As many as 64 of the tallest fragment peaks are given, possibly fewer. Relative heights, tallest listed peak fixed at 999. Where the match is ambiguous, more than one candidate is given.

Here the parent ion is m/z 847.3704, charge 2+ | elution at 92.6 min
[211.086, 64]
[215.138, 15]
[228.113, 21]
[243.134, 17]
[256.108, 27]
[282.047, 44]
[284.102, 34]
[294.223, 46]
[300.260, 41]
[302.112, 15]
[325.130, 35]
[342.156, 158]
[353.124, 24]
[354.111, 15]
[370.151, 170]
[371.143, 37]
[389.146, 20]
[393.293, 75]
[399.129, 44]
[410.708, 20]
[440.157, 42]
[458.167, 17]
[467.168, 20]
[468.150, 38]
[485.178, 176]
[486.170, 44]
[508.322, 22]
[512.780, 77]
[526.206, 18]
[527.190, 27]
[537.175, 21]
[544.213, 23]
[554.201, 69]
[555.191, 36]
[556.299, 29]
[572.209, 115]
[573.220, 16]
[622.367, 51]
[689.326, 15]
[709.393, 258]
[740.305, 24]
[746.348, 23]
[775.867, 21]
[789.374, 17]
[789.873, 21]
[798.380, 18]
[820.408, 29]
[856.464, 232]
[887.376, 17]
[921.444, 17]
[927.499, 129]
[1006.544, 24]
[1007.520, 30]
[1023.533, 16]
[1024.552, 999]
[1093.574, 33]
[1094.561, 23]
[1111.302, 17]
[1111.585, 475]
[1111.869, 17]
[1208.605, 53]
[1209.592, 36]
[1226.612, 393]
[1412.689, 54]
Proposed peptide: NS[Phospho]WDSPAFSNDVIR[Label:13C(6)]
Confidence: 99%
Monoisotopic mass: 1692.7240 Da
Mass error: +1.3 ppm
Matched intensity: 77%
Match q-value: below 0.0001
Protein match: IQ motif and SEC7 domain-containing protein 1 (IQSEC1, Q6DN90)
Species: Homo sapiens
Observed mass: 1692.726 Da
Residues whose order the peaks leave open: N1-S2, I13-R14
Fragment assignments: 1024.552 is y9, 1111.585 is y10, 1226.612 is y11, 709.393 is y6, 856.464 is y7, 485.178 is b4-H3PO4, 370.151 is b3-H3PO4, 927.499 is y8, 572.209 is b5-H3PO4, 512.780 is y9++, 393.293 is y3, 1412.689 is y12, 1208.605 is y11-H2O, 622.367 is y5, 294.223 is y2, 282.047 is b2, 1209.592 is y11-NH3, 1093.574 is y10-H2O, 1007.520 is y9-NH3, 556.299 is y10++, 1006.544 is y9-H2O, 740.305 is b7-H3PO4, 1094.561 is y10-NH3, 508.322 is y4, 389.146 is int WDS, 798.380 is prec-H3PO4++, 887.376 is b8-H3PO4, 302.112 is int WD

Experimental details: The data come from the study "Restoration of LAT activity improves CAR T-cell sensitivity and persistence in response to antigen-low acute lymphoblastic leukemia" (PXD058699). This sample is of Homo sapiens origin. Conditions of this sample: strain: Jurkat (CD22BBz CAR clone) co-incubated with NALM6; material: cells; time: 15 min co-incubation; extract: phosphopeptides (TiO2 and Fe-NTA enrichment); fraction: high pH fraction 5. The peptides come from proteins digested with trypsin. Instrument: Q Exactive HF-X (fragmentation by HCD).